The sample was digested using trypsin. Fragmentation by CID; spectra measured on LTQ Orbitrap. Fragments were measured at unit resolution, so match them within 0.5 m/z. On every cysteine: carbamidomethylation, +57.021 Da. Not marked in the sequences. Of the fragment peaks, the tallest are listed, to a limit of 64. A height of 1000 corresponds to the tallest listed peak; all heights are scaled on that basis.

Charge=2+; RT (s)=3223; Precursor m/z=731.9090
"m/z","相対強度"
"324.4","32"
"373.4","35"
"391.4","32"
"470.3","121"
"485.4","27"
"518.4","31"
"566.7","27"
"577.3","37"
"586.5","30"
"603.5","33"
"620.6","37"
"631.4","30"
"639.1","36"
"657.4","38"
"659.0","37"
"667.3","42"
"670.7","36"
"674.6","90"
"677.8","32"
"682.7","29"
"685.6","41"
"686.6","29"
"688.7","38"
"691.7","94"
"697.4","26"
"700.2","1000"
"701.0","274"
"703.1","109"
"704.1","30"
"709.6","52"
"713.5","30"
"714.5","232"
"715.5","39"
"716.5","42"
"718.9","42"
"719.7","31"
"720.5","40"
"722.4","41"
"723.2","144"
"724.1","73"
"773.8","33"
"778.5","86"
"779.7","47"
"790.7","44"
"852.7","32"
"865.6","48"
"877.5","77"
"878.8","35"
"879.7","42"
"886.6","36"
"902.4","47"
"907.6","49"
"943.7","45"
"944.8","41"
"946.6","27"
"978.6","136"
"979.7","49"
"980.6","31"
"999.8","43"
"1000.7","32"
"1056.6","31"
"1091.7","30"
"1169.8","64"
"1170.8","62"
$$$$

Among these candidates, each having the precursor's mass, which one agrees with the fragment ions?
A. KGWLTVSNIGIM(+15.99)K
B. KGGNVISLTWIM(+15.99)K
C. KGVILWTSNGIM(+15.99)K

A, which is KGWLTVSNIGIM(+15.99)K. The counts of b and y ions that match are 15 for A, 4 for B and 6 for C.

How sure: 99%
Annotation:
| m/z | ion |
|---|---|
| 485.4 | b4+ |
| 586.5 | b5+ |
| 657.4 | a6+ |
| 685.6 | b6+ |
| 723.2 | precursor-H2O++ |
| 778.5 | y7+ |
| 877.5 | y8+ |
| 886.6 | b8+ |
| 978.6 | y9+ |
| 979.7 | y9+ 13C |
| 1056.6 | b10+ |
| 1091.7 | y10+ |
| 1169.8 | b11+ |